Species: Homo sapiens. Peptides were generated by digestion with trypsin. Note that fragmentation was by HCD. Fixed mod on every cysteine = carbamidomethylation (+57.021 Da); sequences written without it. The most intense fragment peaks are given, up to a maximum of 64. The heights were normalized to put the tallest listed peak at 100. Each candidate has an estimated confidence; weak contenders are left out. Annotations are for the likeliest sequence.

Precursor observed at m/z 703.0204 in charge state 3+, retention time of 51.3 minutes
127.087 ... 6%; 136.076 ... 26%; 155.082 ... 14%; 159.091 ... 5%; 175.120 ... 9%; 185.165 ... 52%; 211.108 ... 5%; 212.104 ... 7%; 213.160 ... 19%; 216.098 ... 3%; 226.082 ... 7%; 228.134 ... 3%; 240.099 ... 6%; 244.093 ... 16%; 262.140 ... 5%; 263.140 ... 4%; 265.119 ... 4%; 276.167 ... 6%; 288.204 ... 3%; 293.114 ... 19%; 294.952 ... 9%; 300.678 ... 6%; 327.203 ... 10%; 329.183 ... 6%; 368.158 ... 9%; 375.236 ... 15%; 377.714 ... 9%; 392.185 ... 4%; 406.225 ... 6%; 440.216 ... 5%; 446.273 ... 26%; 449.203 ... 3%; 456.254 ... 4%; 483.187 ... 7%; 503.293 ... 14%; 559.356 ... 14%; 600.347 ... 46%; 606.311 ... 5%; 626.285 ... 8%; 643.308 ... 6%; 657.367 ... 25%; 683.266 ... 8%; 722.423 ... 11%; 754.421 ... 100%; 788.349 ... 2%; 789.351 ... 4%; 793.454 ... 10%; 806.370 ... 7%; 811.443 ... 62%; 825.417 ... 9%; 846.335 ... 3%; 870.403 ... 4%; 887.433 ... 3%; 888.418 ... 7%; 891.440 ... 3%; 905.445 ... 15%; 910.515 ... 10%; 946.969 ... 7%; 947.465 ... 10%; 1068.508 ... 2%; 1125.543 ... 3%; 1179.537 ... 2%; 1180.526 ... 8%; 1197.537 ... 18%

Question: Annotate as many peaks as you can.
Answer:
175.120 → y1 +R
276.167 → y2 +T
446.273 → y4 +GI
503.293 → y5 +G
600.347 → y6 +P
300.678 → y6 2+
657.367 → y7 +G
329.183 → y7 2+
754.421 → y8 +P
377.714 → y8 2+
811.443 → y9 +G
406.225 → y9 2+
910.515 → y10 +V
825.417 → y16 2+
244.093 → b3 +AGN(deam)
643.308 → b7
806.370 → b8 +Y
905.445 → b9 +V
1068.508 → b10 +Y
1197.537 → b11 +E
226.082 → b3-H2O
440.216 → b5-H2O
626.285 → b7-NH3
788.349 → b8-H2O
789.351 → b8-NH3
887.433 → b9-H2O
888.418 → b9-NH3
1179.537 → b11-H2O
1180.526 → b11-NH3
216.098 → a3
127.087 → internal GP-CO
155.082 → internal GP
212.104 → internal GPG
228.134 → internal GGI
263.140 → internal YV
265.119 → internal YE-CO
293.114 → internal YE
392.185 → internal VYE
449.203 → internal YEVG
136.076 → imm(Y)

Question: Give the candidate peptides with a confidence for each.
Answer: AGN(deam)LTNAYVYEVGPGPGGITR (prob. 0.99)

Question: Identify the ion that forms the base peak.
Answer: m/z 754.421 is y8: the last 8 residues (PGPGGITR), charge 1+.

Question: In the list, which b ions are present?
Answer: b3, b7, b8, b9, b10 and b11.